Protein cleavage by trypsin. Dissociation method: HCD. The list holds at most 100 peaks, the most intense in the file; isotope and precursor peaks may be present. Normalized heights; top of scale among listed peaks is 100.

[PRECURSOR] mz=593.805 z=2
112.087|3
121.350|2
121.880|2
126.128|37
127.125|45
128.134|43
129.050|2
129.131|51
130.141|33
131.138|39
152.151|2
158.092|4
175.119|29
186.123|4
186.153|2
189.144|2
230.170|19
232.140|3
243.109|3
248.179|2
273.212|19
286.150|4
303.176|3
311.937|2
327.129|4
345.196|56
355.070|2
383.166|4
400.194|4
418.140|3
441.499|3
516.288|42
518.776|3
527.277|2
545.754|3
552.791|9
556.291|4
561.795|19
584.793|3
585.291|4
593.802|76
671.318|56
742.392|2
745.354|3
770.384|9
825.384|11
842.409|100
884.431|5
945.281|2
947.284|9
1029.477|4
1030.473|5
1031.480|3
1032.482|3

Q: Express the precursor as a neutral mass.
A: 1185.595 Da. Working: subtract the proton mass 1.00728 from the m/z, then multiply by 2.

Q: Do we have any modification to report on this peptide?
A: Yes. Modification(s): a TMT 6/10/11-plex tag on the N-terminus.

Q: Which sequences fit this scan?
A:
#1 (+229.16)-DPNDVNQR [99%]

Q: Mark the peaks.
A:
  112.087 imm R-NH3
  126.128 tag reporter
  127.125 tag reporter
  128.134 tag reporter
  129.131 tag reporter
  130.141 tag reporter
  131.138 tag reporter
  158.092 y1-NH3
  175.119 y1
  230.170 intact tag
  243.109 int. NQ
  286.150 y2-NH3
  303.176 y2
  327.129 int. PND
  345.196 b1
  400.194 y3-NH3
  516.288 y4
  556.291 b3
  584.793 parent-H2O²⁺
  585.291 parent-NH3²⁺
  593.802 parent²⁺
  671.318 b4
  742.392 a5
  745.354 y6
  770.384 b5
  825.384 y7-NH3
  842.409 y7
  884.431 b6